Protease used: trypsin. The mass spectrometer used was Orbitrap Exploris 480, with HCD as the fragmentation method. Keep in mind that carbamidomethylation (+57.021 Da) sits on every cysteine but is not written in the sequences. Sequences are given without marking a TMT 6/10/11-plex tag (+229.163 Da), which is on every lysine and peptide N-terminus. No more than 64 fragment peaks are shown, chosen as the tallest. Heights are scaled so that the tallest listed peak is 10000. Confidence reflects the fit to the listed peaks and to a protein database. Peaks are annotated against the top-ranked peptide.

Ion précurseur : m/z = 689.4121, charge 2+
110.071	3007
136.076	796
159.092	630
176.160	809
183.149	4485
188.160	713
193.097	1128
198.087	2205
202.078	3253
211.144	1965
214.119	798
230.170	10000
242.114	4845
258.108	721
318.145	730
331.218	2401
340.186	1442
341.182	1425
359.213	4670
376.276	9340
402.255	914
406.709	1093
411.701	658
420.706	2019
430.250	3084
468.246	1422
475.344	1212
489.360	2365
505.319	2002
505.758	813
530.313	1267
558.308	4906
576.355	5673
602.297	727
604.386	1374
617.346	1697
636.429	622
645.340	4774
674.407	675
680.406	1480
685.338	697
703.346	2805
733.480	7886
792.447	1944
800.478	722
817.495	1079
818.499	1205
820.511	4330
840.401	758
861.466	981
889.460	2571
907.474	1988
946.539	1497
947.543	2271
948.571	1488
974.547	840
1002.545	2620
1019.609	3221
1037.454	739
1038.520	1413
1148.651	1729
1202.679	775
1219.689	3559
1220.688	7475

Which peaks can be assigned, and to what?
376.276	y1 +K
489.360	y2 +L
636.429	y3 +F
733.480	y4 +P
820.511	y5 +S
948.571	y6 +Q
1019.609	y7 +A
359.213	b1 +E
430.250	b2 +A
558.308	b3 +Q
645.340	b4 +S
889.460	b6 +PF
1002.545	b7 +L
331.218	a1
402.255	a2
530.313	a3
617.346	a4
861.466	a6
974.547	a7
680.406	p-H2O 2+
230.170	whole tag

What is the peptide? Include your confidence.
1. EAQSPFLK	99%